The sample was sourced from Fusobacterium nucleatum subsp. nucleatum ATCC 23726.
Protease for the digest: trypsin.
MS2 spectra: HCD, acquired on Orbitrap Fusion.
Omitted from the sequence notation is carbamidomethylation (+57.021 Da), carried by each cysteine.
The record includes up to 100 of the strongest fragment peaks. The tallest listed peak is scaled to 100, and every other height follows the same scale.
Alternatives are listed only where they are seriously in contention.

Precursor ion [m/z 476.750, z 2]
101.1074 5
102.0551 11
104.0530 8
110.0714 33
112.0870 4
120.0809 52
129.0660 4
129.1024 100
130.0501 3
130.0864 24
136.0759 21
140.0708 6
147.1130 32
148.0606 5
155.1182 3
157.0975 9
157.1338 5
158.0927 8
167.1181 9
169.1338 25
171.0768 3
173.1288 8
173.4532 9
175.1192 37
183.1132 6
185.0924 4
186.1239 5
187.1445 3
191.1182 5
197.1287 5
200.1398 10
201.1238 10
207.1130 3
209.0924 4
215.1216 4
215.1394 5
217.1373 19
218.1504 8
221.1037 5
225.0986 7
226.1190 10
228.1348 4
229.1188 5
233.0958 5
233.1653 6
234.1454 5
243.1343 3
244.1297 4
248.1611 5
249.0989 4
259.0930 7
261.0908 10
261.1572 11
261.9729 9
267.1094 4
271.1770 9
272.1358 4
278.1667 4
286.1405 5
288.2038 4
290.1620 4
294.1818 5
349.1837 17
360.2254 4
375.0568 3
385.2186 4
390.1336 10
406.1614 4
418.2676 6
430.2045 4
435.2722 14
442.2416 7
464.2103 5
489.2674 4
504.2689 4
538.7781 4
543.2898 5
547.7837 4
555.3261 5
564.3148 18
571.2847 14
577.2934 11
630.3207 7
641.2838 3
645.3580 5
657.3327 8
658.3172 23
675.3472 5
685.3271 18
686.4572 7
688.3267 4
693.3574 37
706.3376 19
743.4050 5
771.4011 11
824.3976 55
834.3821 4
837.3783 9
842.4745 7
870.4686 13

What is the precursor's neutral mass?
951.485 Da, from (m/z − 1.00728) × 2.

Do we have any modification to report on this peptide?
Nope.

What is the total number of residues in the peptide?
Residues: 7.

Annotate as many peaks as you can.
a1 = 101.1074; imm. E = 102.0551; imm. M = 104.0530; imm. R-17 = 112.0870; imm. F = 120.0809; y1-17 = 158.0927; y1 = 175.1192; y2-17 = 271.1770; y2 = 288.2038; int MEE = 390.1336; int EEF = 406.1614; y3 = 435.2722; y4 = 564.3148; y5-18 = 675.3472; y5 = 693.3574; y6 = 824.3976

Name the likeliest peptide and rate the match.
KMEEFIR
Confidence in the match: firm
Another precursor seems to contribute: RDLGENVGVEVNK (3+, m/z 476.92): y1 = 147.1130; y2 = 261.1572; b2 = 272.1358; y3 = 360.2254; b3 = 385.2186; b4 = 442.2416; y4 = 489.2674; b5 = 571.2847; y6 = 645.3580; b6 = 685.3271